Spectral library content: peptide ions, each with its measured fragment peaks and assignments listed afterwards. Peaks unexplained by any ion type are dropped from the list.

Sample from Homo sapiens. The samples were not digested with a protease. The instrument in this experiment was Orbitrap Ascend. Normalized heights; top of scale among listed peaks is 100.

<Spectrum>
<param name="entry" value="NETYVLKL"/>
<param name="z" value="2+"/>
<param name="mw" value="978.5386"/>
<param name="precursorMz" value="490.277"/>
<MZ>132.102 136.076 216.098 226.082 227.067 242.186 244.093 260.197 373.282 472.350 635.414 736.464</MZ>
<i>14.9 61.7 56.0 47.7 14.5 48.5 59.2 63.5 50.2 37.4 50.0 100.0</i>
<annotation>"y1" "immonium Y" "a2" "b2-18" "b2-17" "y2-18" "b2" "y2" "y3" "y4" "y5" "y6"</annotation>
</Spectrum>
P(correct): 99%

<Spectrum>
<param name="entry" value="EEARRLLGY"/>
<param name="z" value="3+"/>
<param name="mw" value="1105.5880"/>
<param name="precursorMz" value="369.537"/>
<MZ>136.076 182.081 239.103 241.083 321.670 468.221 624.319 848.510 850.491 897.527 907.511 925.526 977.551</MZ>
<i>72.5 15.3 5.1 2.3 3.6 3.0 54.2 7.3 25.0 8.3 100.0 8.1 8.5</i>
<annotation>"immonium Y" "y1" "y2" "b2-18" "b5^2+" "b4-18" "b5-18" "y7" "b7-18" "a8" "b8-18" "b8" "y8"</annotation>
</Spectrum>
P(correct): 98%

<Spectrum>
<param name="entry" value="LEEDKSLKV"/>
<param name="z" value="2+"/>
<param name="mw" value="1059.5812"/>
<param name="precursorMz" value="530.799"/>
<MZ>201.124 215.139 243.134 246.182 373.174 400.730 409.736 446.297 465.251 487.203 574.392 684.321 689.420 702.325 797.404 800.451 815.416 818.463 929.501 943.510 947.501 1060.589</MZ>
<i>2.0 22.3 15.1 4.9 1.1 1.6 1.9 1.9 5.4 1.9 2.8 2.9 4.5 1.5 2.4 3.8 5.4 26.3 2.1 6.9 23.8 100.0</i>
<annotation>"internal SL" "a2" "b2" "y2" "internal EDK" "y7-18^2+" "y7^2+" "y4" "y8-18^2+" "b4" "y5" "b6-18" "y6" "b6" "b7-18" "y7-18" "b7" "y7" "y8-18" "b8" "y8" "parent"</annotation>
</Spectrum>
P(correct): 99%

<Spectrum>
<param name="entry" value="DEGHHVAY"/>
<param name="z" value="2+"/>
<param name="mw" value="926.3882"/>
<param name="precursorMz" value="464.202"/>
<MZ>110.071 136.076 182.081 209.140 217.082 237.135 245.077 253.118 308.172 332.147 342.167 406.689 411.163 431.214 439.158 461.189 489.246 548.221 558.207 576.217 626.308 647.293 657.275 675.285 683.326 718.328 728.311 746.321 794.355 927.393</MZ>
<i>8.2 31.2 59.9 6.2 34.1 7.3 13.1 31.1 4.5 10.7 5.4 3.8 7.1 17.2 14.6 3.4 6.6 25.3 7.3 100.0 3.5 72.6 7.6 88.7 23.0 23.6 8.5 70.5 7.1 29.8</i>
<annotation>"immonium H" "immonium Y" "y1" "internal HV-28" "a2" "internal HV" "b2" "y2" "internal HVA" "internal GHH" "y6^2+" "y7^2+" "a4" "internal GHHV" "b4" "internal EGHH" "y4" "a5" "b5-18" "b5" "y5" "a6" "b6-18" "b6" "y6" "a7" "b7-18" "b7" "y7-18" "parent"</annotation>
</Spectrum>
P(correct): 99%